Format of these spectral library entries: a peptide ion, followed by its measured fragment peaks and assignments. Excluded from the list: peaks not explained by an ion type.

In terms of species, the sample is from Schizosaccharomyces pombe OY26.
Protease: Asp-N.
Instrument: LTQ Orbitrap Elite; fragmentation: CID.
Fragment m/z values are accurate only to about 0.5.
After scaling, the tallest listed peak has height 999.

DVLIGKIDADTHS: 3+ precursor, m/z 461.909
187.1 99 a2
215.0 83 b2
328.2 63 b3
472.3 123 y9^2
528.9 322 y10^2
585.5 999 y11^2
Assignment confidence: 0.99

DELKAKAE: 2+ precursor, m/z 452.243
148.0 171 y1
217.0 343 a2
219.0 193 y2
245.0 539 b2
330.2 999 y6^2 or a3
347.2 178 y3
358.1 131 b3
378.7 104 b7^2
394.8 478 y7^2
418.2 680 y4
419.2 196 y4+i
486.3 57 b4
528.3 65 y5-H2O
539.3 103 b5-H2O
546.3 758 y5
547.3 214 y5+i
557.3 117 b5
641.4 62 y6-H2O
659.4 434 y6
660.4 183 y6+i
685.3 133 b6
738.4 84 b7-H2O
756.3 93 b7
757.4 53 b7+i
Assignment confidence: 0.99

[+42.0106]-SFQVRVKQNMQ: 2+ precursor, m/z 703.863
259.0 141 b2-H2O
387.1 104 b3-H2O
405.1 156 b3
502.2 301 y4-H2O
503.2 109 y4-H2O+i
504.2 103 b4
520.2 106 y4
639.7 317 y10^2
648.3 310 y5
660.3 753 b5
661.4 183 b5+i
747.3 137 y6
759.4 764 b6
760.5 281 b6+i
886.4 177 y7-NH3
887.5 999 b7
888.5 399 b7+i
903.4 291 y7
904.4 148 y7+i
985.5 150 y8-NH3
1002.5 157 y8
1015.5 423 b8
1016.5 198 b8+i
1129.6 158 b9
Assignment confidence: 0.99

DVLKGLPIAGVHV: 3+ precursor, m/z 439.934
187.1 162 a2
215.1 131 b2
241.7 141 y5^2
255.2 38 y2
346.9 494 y7^2
353.3 32 b7-H2O^2
354.2 53 y3
355.2 12 y3+i
362.4 999 b7^2
411.3 550 y4
412.2 113 y4+i
454.5 165 b9^2
464.3 23 y5-H2O
482.3 989 y5
483.2 208 y5+i
496.0 54 y10^2
552.5 957 y11^2
595.3 93 y6
596.3 24 y6+i
609.4 20 b6-NH3
626.4 402 b6
627.3 116 b6+i
692.4 32 y7
723.4 70 b7
724.4 23 b7+i
836.5 114 b8
837.5 56 b8+i
Assignment confidence: 0.99

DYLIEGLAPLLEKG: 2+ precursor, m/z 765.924
251.0 154 a2
279.1 136 b2
315.3 30 y3-H2O
333.2 34 y3
392.2 222 b3
446.3 80 y4
505.3 115 b4
606.5 32 a5
627.0 57 y12^2
634.3 147 b5
656.5 999 y6
657.5 171 y6+i
673.3 53 b6-H2O
691.4 94 b6
727.5 707 y7
728.5 161 y7+i
786.5 65 b7-H2O
804.5 374 b7
805.4 91 b7+i
840.5 114 y8
841.5 54 y8+i
847.5 42 a8
857.4 61 b8-H2O
875.5 620 b8
876.5 219 b8+i
897.6 615 y9
898.6 196 y9+i
1026.6 603 y10
1027.6 193 y10+i
1085.6 82 b10
1139.7 186 y11
1140.7 56 y11+i
1198.6 98 b11
1199.7 72 b11+i
1327.7 202 b12
1328.8 183 b12+i
Assignment confidence: 0.99